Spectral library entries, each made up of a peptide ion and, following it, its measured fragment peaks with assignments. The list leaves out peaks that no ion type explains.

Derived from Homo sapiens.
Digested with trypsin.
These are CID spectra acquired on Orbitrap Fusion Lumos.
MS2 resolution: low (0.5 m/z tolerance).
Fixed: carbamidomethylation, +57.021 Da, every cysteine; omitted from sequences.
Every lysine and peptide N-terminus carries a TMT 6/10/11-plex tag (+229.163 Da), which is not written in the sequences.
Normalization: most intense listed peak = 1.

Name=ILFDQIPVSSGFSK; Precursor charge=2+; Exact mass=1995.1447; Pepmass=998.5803
m=1037.77 h=1.00 "y8"
m=959.69 h=0.59 "b6"
m=718.40 h=0.44 "b4"
m=846.54 h=0.40 "b5"
m=1278.79 h=0.22 "y10"
m=1261.79 h=0.11 "y10-NH3"
m=1393.71 h=0.10 "y11"
m=931.50 h=0.09 "a6"
m=1540.93 h=0.09 "y12"
m=456.29 h=0.08 "b2"
m=754.35 h=0.07 "y5"
m=841.47 h=0.07 "y6"
m=1653.87 h=0.07 "y13"
m=1150.68 h=0.07 "y9"
m=603.52 h=0.06 "b3"
m=960.88 h=0.05 "b6 13C"
m=610.33 h=0.04 "y3"
m=1019.61 h=0.04 "y8-H2O"
m=1155.92 h=0.04 "b8"
m=463.15 h=0.04 "y2"
m=1279.94 h=0.04 "y10 13C"
m=667.33 h=0.03 "y4"
m=989.64 h=0.03 "prec-H2O^2"
m=940.43 h=0.03 "y7"
m=719.50 h=0.03 "b4 13C"
m=1260.66 h=0.03 "y10-H2O"
m=376.32 h=0.03 "y1"
END
Reliability: confident, 99%